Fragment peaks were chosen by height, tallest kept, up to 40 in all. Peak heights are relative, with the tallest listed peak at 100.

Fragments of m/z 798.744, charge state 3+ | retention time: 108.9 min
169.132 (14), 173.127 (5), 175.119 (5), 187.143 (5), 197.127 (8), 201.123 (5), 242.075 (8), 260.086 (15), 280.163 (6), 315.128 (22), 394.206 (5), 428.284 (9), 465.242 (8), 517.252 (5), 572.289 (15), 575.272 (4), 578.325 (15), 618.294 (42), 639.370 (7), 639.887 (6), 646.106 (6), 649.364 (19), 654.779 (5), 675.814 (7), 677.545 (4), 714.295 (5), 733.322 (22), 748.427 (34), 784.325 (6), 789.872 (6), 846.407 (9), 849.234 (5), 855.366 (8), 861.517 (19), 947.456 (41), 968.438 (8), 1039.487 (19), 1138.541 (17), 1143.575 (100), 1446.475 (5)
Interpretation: N(deam)SGMPPGAAAIAVLPVTLDTPMNR [secure]
Mods: deamidation on N1; Bond coverage: 13 of 23; Taxon: Homo sapiens; Order not shown by the fragments: N1-G3, M4-A9, P15-V16, P21-N23
Peak annotations: y1 at 175.12, y4 at 517.25, y5 at 618.29, y6 at 733.32, y7 at 846.41, y8 at 947.46, y10 at 1143.58, y10++ at 572.29, b3 at 260.09, b9 at 784.33, b10 at 855.37, b11 at 968.44, b12 at 1039.49, b13 at 1138.54, b3-H2O at 242.08, internal PV-CO at 169.13, internal VT-CO at 173.13, internal PV at 197.13, internal VT at 201.12, internal PPGAA at 394.21, internal PPGAAA at 465.24

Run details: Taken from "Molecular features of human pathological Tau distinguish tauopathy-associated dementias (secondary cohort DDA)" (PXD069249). Material from Homo sapiens was analysed. Pathological Tau was isolated from post-mortem brain tissue of people with different tauopathies to find disease-specific molecular features. This subset compares progressive supranuclear palsy, corticobasal degeneration and Pick's disease in one brain region (Brodmann area 39). Recorded for this sample: material: brain tissue, Brodmann area 39; extract: sarkosyl-insoluble fraction; clinical group: Pick's disease. Proteins were subjected to digestion with trypsin. Recorded with HCD fragmentation (instrument: Q Exactive HF).